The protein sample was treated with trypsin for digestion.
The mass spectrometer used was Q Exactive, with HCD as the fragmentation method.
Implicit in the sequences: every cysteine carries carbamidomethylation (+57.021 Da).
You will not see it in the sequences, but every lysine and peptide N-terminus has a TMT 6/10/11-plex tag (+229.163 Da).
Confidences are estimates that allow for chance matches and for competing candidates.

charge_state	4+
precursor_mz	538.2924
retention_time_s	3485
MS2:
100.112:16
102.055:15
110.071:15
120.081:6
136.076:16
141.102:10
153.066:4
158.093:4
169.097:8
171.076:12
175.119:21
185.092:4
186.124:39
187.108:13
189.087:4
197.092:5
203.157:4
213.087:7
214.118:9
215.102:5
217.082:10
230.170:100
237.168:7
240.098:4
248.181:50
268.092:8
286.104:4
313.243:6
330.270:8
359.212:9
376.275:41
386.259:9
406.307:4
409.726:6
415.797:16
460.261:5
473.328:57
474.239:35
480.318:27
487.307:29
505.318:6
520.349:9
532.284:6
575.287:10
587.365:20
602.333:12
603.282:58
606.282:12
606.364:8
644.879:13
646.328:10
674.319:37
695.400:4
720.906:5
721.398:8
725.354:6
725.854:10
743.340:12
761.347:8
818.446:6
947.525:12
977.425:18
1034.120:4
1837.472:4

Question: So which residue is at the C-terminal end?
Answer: Lysine (K).

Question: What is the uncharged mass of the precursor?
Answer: That works out to 2149.140 Da: (m/z − 1.00728) × 4.

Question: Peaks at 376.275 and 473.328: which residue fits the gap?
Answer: Observed 97.053, residue mass 97.053, matched to proline (P).

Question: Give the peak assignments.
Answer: 376.28 (y1 +K), 473.33 (y2 +P), 237.17 (y2++), 415.80 (y3++ +K), 480.32 (y4++ +E), 587.37 (y6++ +VD), 644.88 (y7++ +D), 695.40 (y8++ +T), 359.21 (b1 +E), 474.24 (b2 +D), 603.28 (b3 +E), 674.32 (b4 +A), 761.35 (b5 +S), 977.43 (b7 +TD), 743.34 (b5-H2O), 575.29 (a3), 646.33 (a4), 602.33 (int DEK), 102.06 (immonium E), 230.17 (intact tag)

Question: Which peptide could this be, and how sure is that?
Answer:
1) EDEASTDVDEKPK, high, 99%

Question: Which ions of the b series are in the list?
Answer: b1, b2, b3, b4, b5 and b7.